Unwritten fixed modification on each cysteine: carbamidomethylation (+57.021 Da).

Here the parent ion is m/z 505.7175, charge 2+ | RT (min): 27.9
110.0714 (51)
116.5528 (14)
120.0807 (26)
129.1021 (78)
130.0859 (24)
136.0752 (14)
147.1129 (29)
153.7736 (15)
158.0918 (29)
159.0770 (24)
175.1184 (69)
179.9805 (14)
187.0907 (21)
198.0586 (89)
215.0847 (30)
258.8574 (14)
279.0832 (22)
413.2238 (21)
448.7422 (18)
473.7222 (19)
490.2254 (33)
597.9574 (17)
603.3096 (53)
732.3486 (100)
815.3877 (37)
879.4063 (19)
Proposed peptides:
  M(+15.99)MELEADR, tentative
  MM(+15.99)ELEADR, tentative
Same sequence; the site is what is uncertain.
Organism: Cupriavidus metallidurans
Precursor neutral mass: 1009.420 Da
Peak labels (first sequence):
y1 +R: 175.1184
y4 +EAD: 490.2254
y5 +L: 603.3096
y6 +E: 732.3486
b2 +M(+15.99)M: 279.0832
y1-NH3: 158.0918
b2-CH4SO: 215.0847
parent-CH4SO 2+: 473.7222

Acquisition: The sample material stems from Cupriavidus metallidurans CH34. Peptides were generated by digestion with trypsin. Instrument = Orbitrap Exploris 480; fragmentation = HCD.